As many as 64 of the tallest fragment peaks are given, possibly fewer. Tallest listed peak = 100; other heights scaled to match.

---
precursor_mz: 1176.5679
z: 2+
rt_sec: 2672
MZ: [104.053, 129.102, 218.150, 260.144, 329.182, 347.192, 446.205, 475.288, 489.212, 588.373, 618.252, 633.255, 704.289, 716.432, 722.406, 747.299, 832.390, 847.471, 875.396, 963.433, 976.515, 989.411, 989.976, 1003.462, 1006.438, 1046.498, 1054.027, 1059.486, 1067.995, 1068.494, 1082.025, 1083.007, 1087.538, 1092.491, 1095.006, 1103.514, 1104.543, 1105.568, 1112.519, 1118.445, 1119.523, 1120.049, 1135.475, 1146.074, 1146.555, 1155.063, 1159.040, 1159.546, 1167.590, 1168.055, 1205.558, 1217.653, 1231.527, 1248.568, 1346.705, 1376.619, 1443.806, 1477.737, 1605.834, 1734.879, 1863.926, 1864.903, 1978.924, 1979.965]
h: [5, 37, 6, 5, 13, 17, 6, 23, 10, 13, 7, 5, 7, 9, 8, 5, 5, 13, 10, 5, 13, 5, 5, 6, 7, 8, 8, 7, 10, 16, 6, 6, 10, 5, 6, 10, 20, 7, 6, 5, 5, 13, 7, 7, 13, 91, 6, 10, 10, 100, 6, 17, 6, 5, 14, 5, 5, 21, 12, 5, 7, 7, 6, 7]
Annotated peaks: y2 (218.150); y3 (347.192); y4 (475.288); y5 (588.373); y6 (716.432); y7 (847.471); y8 (976.515); y10 (1217.653); y11 (1346.705); y12 (1477.737); y13 (1605.834); y14 (1734.879); y15 (1863.926); y16++ (989.976); y17++ (1054.027); b4 (489.212); b5 (618.252); b6 (747.299); b7 (875.396); b8 (1006.438); b9 (1135.475); b10 (1248.568); b11 (1376.619); b16++ (1003.462); b17++ (1067.995); b18++ (1103.514); y1-H2O (129.102); y3-H2O (329.182); y9-NH3 (1087.538); b8-NH3 (989.411); b9-NH3 (1118.445); b10-NH3 (1231.527); b17-NH3++ (1059.486); b18-NH3++ (1095.006); precursor-NH3++ (1168.055); int MK (260.144); immonium M (104.053); b17++ isotope (1068.494)
Ranking:
1) [+43.0058]-AMKDEEKMELQEMQLKEAK (low, 50%)
2) [+43.0058]-AMKDEEKMEIQEMQLKEAK (low, 50%)
Precursor neutral mass: 2351.121 Da

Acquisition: Sampled organism(s): Homo sapiens. Deep proteome mapping of normal healthy human ureter tissue. Whole-tissue protein extract was prefractionated by OFFGel isoelectric focusing into 12 fractions, each digested and analysed separately, and the resulting proteome was compared qualitatively with urine, urinary exosome, kidney, bladder and prostate databases. Recorded for this sample: run type: fraction series; material: ureter tissue; clinical group: healthy; extract: whole tissue protein extract, OFFGel isoelectric focusing prefractionation, tryptic digest; method: Q Exactive, 120 min reversed-phase gradient, DDA; fraction: OFFGel fraction 2. Enzymatic digestion was performed using trypsin. Fragmentation method: HCD.